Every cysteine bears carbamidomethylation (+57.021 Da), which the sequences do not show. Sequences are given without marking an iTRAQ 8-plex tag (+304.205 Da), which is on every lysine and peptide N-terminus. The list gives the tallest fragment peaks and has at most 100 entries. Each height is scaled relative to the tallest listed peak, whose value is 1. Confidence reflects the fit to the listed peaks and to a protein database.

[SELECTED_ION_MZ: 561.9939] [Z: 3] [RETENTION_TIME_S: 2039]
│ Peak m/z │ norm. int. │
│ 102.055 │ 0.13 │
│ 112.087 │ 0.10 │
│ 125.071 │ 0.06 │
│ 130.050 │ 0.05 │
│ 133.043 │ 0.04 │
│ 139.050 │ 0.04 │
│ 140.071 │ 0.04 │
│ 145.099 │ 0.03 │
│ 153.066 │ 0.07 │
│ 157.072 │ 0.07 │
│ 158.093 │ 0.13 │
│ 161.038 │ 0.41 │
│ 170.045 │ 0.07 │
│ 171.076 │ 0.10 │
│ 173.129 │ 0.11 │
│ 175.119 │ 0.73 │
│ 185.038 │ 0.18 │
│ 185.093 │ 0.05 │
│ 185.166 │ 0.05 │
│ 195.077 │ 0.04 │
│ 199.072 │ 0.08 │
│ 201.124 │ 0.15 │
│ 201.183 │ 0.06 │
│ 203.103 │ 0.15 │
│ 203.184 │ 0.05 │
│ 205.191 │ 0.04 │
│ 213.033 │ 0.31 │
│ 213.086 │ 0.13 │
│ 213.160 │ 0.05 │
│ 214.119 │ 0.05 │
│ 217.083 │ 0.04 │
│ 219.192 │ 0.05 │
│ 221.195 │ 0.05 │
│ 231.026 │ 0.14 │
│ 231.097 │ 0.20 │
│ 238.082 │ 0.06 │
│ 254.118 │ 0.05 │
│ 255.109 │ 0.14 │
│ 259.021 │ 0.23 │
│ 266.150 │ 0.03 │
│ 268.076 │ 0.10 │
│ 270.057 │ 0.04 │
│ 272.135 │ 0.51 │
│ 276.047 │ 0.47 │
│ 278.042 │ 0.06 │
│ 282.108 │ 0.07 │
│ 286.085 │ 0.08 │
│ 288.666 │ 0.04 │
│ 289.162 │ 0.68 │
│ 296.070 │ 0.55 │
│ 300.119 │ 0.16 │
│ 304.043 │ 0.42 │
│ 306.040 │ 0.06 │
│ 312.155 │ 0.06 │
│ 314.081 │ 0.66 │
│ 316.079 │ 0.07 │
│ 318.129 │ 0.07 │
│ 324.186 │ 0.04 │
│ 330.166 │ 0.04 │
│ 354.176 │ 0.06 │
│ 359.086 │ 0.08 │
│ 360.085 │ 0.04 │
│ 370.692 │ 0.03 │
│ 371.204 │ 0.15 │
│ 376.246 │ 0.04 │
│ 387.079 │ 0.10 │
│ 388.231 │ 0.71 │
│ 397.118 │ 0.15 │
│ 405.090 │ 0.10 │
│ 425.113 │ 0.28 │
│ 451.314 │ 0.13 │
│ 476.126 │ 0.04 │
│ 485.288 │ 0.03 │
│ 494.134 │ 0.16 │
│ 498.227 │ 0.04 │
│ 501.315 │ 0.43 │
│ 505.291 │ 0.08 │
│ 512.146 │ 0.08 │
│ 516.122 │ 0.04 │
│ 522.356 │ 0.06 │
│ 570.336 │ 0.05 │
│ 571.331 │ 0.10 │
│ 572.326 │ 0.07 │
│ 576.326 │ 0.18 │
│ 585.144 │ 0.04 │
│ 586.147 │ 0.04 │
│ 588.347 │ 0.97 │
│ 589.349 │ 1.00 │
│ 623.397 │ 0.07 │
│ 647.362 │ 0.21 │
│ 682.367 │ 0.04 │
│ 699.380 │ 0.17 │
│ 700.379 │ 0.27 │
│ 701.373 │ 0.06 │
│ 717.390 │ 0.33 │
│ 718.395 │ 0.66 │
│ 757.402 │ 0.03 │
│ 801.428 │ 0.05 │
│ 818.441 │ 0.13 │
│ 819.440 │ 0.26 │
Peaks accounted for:
102.055: immonium E
376.246: b1+
451.314: y1+
505.291: b2+
522.356: y2+
576.326: b3+
623.397: y3+
647.362: b4+
700.379: b5-H2O+
718.395: b5+
Peptide candidates: {"AEAAALTETAK": 0.90}
Mods: only the fixed ones
Formula: C59[13C]14H126N18[15N]2O24
Share of listed intensity explained: 11%
Observed mass: 1682.960 Da
Order not shown by the fragments: L6-E8

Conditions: Source organism: Capra hircus. Sample conditions: strain: Anhui white goat; material: ovary; itraq mix: prepubertal and pubertal ovaries. Enzyme used for proteolysis: trypsin. Run on Q Exactive HF.